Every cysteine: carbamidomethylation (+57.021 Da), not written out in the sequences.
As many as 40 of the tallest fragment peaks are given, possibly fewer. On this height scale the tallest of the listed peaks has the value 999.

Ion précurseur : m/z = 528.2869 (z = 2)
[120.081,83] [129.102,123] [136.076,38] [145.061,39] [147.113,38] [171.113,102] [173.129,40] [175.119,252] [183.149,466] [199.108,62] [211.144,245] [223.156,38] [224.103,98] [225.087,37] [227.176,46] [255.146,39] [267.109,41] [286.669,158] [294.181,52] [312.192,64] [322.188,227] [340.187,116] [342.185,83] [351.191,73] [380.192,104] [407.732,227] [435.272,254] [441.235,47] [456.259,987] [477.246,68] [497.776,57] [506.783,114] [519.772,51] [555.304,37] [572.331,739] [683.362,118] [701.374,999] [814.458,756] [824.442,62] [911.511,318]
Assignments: 120.081 imm. F; 145.061 b1; 175.119 y1; 183.149 internal PL-28; 211.144 internal PL; 224.103 b2-18; 267.109 internal EH; 286.669 y4^2; 322.188 y2; 340.187 internal PLE; 342.185 y5-18^2; 351.191 y5^2; 380.192 internal LEH; 407.732 y6^2; 435.272 y3; 441.235 b7^2; 456.259 y7^2; 477.246 internal PLEH; 519.772 precursor-17^2; 555.304 y4-17; 572.331 y4; 683.362 y5-18; 701.374 y5; 814.458 y6; 911.511 y7
Shortlist:
#1 (+43.01)-TPLEHIFR	0.99
PTMs: carbamylation on the N-terminus | Molecular formula: C48H74N14O13 | Mass error: +3.1 ppm | Organism: Homo sapiens | Precursor neutral mass: 1054.559 Da | Order taken from the database: none

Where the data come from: The biological source of the sample is Homo sapiens. Experimental condition: clinical group: histologically normal; time: adult; material: natural killer cells; extract: basic reversed-phase peptide fractionation; method: basic reversed-phase fractionation, LTQ Orbitrap Elite; fraction: 14. Digest: trypsin. Fragmentation mode: HCD.